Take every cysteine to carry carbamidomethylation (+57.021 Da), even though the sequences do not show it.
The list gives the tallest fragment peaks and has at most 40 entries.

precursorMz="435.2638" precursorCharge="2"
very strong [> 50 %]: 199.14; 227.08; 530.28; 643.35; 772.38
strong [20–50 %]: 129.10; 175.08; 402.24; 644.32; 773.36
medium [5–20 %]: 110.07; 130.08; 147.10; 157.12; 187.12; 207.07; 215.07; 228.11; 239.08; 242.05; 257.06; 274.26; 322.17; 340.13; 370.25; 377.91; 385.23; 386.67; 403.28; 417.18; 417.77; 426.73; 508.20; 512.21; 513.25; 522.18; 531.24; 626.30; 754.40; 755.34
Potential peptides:
* PEIQKVR, 0.99
Mods: none
Chemical formula: C38H68N12O11
Theoretical neutral mass: 868.5131 Da
Precursor mass error: -0.0 ppm
Backbone bonds with an ion: 6 of 6
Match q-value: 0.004
Precursor neutral mass: 868.513 Da
Marked peaks:
175.08	y1
274.26	y2
402.24	y3
530.28	y4
643.35	y5
772.38	y6
386.67	y6 2+
227.08	b2
340.13	b3
157.12	y1-H2O
257.06	y2-NH3
385.23	y3-NH3
512.21	y4-H2O
513.25	y4-NH3
626.30	y5-NH3
754.40	y6-H2O
755.34	y6-NH3
377.91	y6-H2O 2+
322.17	b3-H2O
199.14	a2
403.28	y3 iso1
531.24	y4 iso1
644.32	y5 iso1
773.36	y6 iso1

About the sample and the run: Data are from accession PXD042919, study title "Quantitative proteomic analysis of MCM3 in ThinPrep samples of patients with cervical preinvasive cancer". The sample derives from Homo sapiens. The sample: material: cervical cytology cells (ThinPrep liquid-based sample); method: Orbitrap Fusion Lumos, DDA. The proteins underwent trypsin digestion. Fragment masses are of low resolution, good to about 0.5 m/z.